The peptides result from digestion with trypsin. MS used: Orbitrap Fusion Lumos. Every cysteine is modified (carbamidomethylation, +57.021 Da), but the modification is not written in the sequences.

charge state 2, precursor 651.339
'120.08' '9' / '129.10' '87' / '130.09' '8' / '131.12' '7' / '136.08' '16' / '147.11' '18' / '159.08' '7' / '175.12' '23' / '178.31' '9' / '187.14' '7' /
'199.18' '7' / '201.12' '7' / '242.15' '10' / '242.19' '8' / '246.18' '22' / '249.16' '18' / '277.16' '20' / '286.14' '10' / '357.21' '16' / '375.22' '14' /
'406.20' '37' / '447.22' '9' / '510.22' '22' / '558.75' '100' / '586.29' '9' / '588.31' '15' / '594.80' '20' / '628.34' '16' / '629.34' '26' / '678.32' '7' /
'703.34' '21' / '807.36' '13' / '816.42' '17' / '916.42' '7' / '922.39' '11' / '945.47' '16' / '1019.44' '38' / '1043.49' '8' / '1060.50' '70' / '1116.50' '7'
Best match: LKN[+0.9840]ELDELNGR, probability 99%
Molecular formula: C54H92N16O21
Calculated mass: 1300.6623 Da
Bond coverage: 7 of 10
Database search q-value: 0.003
Marked peaks: y1 (175.12), b2 (242.19), y5-NH3++ (286.14), b3 (357.21), y10-NH3++ (586.29), y5 (588.31), y10++ (594.80), y6 (703.34), y7 (816.42), y8 (945.47), y9 (1060.50)